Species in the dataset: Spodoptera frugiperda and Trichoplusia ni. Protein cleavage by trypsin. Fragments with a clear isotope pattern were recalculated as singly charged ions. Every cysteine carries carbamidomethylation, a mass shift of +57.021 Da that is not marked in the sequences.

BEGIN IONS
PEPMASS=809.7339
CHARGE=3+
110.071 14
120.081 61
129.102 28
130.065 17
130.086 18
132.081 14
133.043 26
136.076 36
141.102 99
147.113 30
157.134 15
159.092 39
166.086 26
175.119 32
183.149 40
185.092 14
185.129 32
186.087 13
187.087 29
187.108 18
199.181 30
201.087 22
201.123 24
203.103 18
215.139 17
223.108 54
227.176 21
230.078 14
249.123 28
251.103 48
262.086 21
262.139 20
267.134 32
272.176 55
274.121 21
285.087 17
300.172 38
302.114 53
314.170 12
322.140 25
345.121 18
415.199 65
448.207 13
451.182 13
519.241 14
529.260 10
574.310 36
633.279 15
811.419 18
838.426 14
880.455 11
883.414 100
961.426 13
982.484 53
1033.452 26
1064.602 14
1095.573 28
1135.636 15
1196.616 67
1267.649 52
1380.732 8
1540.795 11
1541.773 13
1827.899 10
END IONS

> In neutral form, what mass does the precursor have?
2426.180 Da, calculated as (m/z − 1.00728) × 3.

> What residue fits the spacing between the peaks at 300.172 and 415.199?
Peak-to-peak difference 115.027; matches aspartate (D), residue mass 115.027.

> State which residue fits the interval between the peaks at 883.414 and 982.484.
That is a gap of 99.070, so it matches valine (V) (residue mass 99.068).

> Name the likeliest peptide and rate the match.
IWDVSTGQCLATLVGHDNWVR - high

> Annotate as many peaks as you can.
110.071 (immonium H), 133.043 (immonium C(cam)), 159.092 (immonium W), 175.119 (y1), 272.176 (a2), 300.172 (b2), 415.199 (b3), 574.310 (y4), 883.414 (y7), 982.484 (y8), 1095.573 (y9), 1196.616 (y10), 1267.649 (y11), 1380.732 (y12)

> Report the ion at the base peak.
The ion observed at m/z 883.414 is y7. It represents the last 7 residues (GHDNWVR), charge 1+.

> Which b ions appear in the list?
b2 and b3.

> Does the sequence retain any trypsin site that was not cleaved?
Zero missed sites.

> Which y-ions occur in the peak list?
y1, y4, y7, y8, y9, y10, y11 and y12.